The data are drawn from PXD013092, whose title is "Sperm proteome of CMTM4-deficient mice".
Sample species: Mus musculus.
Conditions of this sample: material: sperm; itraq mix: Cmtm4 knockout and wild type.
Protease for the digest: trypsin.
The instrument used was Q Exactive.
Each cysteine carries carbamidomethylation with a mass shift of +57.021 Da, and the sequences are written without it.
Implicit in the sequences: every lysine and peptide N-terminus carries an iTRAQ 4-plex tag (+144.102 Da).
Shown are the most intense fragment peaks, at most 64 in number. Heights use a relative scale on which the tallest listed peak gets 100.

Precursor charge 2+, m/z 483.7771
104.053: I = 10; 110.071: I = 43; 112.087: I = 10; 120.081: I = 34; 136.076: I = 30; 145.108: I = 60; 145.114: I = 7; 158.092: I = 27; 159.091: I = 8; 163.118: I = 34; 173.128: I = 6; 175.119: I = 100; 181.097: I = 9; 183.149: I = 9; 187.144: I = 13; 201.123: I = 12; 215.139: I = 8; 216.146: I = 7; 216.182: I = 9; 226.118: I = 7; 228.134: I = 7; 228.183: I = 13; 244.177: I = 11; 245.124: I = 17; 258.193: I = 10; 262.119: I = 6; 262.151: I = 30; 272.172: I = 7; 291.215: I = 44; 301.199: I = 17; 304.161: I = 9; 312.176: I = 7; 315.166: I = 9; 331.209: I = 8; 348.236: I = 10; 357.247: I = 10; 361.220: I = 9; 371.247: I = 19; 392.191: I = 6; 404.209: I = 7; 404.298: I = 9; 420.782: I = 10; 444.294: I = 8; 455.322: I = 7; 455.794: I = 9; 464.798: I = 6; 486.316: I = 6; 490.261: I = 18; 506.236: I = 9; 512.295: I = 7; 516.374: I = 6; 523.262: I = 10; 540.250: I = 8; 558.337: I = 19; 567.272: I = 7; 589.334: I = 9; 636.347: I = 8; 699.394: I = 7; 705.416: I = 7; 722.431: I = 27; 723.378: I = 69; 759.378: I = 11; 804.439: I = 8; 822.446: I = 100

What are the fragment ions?
175.119 y1
723.378 y6
145.108 cleaved tag
120.081 F immonium
262.151 y2
158.092 y1-NH3
558.337 b4
245.124 y2-NH3
244.177 b1
112.087 R-NH3 immonium
523.262 y4
315.166 int. SIN
506.236 y4-NH3
216.182 a1
636.347 y5
331.209 b2
444.294 b3
392.191 y3-NH3

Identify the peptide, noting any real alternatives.
VSINFSR - firm

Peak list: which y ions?
y1, y2, y4, y5 and y6.